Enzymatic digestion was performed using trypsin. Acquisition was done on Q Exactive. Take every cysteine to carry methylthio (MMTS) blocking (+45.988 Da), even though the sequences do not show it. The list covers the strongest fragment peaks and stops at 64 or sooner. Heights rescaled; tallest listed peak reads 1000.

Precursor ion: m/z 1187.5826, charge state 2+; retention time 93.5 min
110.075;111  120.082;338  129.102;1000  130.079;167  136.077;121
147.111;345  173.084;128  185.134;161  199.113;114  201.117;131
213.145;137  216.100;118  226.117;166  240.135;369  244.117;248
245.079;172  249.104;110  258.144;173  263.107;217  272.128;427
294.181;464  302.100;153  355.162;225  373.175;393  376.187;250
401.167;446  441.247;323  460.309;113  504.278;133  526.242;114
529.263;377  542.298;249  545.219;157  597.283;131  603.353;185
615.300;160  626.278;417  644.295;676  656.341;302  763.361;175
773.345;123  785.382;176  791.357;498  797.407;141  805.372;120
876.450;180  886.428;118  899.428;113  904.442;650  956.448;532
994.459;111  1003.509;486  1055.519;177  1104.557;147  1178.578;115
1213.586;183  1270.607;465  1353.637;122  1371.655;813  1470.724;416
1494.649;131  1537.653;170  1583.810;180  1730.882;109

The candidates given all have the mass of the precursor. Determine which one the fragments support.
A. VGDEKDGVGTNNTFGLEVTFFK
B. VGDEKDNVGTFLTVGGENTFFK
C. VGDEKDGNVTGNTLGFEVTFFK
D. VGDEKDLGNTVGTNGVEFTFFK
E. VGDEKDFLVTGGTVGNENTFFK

E: VGDEKDFLVTGGTVGNENTFFK. Matched b and y ions by option: 9 for A, 12 for B, 9 for C, 9 for D and 23 for E.

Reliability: 99%
Fragment matches: immonium F at 120.082; a2+ at 129.102; y1+ at 147.111; int. NT at 216.100; int. EK-H2O at 240.135; int. DE at 245.079; int. EK at 258.144; b3+ at 272.128; y2+ at 294.181; int. GDE at 302.100; a4+ at 373.175; int. DFL at 376.187; b4+ at 401.167; y3+ at 441.247; b5+ at 529.263; y4+ at 542.298; b6-H2O+ at 626.278; b6+ at 644.295; y5+ at 656.341; a7+ at 763.361; b7-H2O+ at 773.345; y6+ at 785.382; b7+ at 791.357; a8+ at 876.450; b8-H2O+ at 886.428; y7+ at 899.428; b8+ at 904.442; y8+ at 956.448; b9+ at 1003.509; y9+ at 1055.519; b10+ at 1104.557; parent-H2O++ at 1178.578; y11+ at 1213.586; y12+ at 1270.607; y13-H2O+ at 1353.637; y13+ at 1371.655; y14+ at 1470.724; y15+ at 1583.810; y16+ at 1730.882